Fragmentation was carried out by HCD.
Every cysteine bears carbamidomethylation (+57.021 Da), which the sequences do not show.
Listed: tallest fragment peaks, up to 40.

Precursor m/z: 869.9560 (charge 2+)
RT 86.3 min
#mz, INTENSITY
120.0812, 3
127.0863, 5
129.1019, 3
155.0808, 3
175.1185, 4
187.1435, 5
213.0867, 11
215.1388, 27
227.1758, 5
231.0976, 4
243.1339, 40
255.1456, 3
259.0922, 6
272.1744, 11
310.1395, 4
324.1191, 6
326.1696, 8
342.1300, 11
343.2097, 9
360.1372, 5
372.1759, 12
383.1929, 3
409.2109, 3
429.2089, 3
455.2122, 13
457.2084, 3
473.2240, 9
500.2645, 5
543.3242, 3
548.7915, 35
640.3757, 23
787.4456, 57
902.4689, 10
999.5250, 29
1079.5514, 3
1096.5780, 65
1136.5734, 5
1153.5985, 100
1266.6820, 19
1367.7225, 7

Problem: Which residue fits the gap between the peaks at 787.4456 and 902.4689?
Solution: The distance between the peaks is 115.0233, which fits the residue mass of aspartate (D), 115.0269.

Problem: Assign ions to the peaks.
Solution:
175.12 y1 +R
272.17 y2 +P
343.21 y3 +A
543.32 y5 +SL
640.38 y6 +P
787.45 y7 +F
902.47 y8 +D
999.53 y9 +P
500.26 y9++
1096.58 y10 +P
548.79 y10++
1153.60 y11 +G
1266.68 y12 +L
1367.72 y13 +T
243.13 b2 +LE
372.18 b3 +E
473.22 b4 +T
255.15 y2-NH3
1079.55 y10-NH3
1136.57 y11-NH3
455.21 b4-H2O
215.14 a2
127.09 internal GP-CO
155.08 internal GP
213.09 internal PD
231.10 internal ET
259.09 internal EE
310.14 internal PPD
342.13 internal EET-H2O
360.14 internal EET
457.21 internal PPDF
120.08 imm F

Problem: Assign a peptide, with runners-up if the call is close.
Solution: LEETLGPPDFPSLAPR
Assignment confidence: confident

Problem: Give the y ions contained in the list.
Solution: y1, y2, y3, y5, y6, y7, y8, y9, y10, y11, y12 and y13.

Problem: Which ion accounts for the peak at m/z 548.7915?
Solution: Identity of m/z 548.7915: y10++ - the last 10 residues (PPDFPSLAPR), charge 2+.

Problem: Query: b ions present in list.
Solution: b2, b3 and b4.

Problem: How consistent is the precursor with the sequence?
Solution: The mass error is +2.1 ppm, as the calculated m/z is 869.9542.